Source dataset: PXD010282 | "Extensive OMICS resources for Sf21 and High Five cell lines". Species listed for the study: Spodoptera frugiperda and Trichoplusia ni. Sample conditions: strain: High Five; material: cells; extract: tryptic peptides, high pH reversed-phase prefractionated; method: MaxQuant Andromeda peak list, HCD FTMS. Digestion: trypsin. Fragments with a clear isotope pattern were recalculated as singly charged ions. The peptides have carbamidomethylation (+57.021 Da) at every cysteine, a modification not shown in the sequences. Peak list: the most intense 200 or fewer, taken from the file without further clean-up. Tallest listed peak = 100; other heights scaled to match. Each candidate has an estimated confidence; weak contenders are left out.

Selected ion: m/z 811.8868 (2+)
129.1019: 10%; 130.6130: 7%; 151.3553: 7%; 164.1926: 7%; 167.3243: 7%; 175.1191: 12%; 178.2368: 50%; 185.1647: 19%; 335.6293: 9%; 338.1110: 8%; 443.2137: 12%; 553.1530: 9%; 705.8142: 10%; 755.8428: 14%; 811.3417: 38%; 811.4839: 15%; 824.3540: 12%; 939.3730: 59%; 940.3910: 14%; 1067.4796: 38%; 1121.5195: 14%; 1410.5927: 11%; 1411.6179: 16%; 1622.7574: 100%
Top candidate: IVDDLKDDNEQYR
Reliability: confident
Formula: C68H107N19O27 | Calculated monoisotopic mass: 1621.7584 Da | Error: +0.4 ppm | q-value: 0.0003 | Measured neutral mass: 1621.759 Da
Annotation: p = 1622.7574, y7 = 939.3730, y8 = 1067.4796, a2 = 185.1647, y1 = 175.1191, b4 = 443.2137, y6 = 824.3540, y11 = 1410.5927, y11++ = 705.8142